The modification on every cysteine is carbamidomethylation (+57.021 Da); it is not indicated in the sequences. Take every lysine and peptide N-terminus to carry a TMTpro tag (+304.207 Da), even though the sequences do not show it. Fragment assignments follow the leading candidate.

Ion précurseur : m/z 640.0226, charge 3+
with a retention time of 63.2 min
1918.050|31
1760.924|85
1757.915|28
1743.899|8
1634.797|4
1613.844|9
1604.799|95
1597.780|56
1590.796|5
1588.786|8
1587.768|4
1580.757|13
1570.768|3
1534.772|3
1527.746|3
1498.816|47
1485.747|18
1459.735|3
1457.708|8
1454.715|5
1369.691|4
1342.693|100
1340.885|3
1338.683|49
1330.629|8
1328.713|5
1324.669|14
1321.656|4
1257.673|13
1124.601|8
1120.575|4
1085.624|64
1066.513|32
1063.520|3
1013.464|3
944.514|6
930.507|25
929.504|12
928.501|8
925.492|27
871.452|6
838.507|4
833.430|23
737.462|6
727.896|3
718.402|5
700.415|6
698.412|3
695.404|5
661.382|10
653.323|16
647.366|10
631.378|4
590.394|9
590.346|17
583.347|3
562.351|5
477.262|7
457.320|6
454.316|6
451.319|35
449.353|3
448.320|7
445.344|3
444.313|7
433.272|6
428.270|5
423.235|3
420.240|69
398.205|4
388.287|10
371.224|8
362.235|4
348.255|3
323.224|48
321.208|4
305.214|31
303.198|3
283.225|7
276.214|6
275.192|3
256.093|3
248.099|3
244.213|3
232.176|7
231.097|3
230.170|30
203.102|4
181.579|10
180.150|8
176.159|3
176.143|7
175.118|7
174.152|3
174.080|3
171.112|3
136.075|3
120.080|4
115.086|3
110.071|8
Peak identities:
120.08: imm(F)
305.21: tag ion
420.24: b1
428.27: y4(2+)
451.32: y1
477.26: b2
562.35: a3
590.35: b3
590.39: y2-NH3
661.38: b4
718.40: b5
737.46: y3-NH3
833.43: b6
838.51: y4-NH3
1063.52: b8
1085.62: y6
1257.67: y8
1328.71: y9
1498.82: y11
1918.05: precursor
Sequence: N[Deamidated]GLAGDTETFRK
Confidence: 0.99
Modifications: deamidation on N1 | Formula: C71[13C]14H138N18[15N]4O27 | Intensity explained: 29% | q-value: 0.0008 | Protein match: Chondroitin sulfate proteoglycan 4 (Cspg4, Q8VHY0) | Taxon: Mus musculus

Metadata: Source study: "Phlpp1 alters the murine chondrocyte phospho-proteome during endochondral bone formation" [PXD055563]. The sample material stems from Mus musculus. Sample details: material: chondrocytes; extract: total protein (unenriched); fraction: 11. The proteins underwent trypsin digestion. Acquired on Orbitrap Fusion Lumos.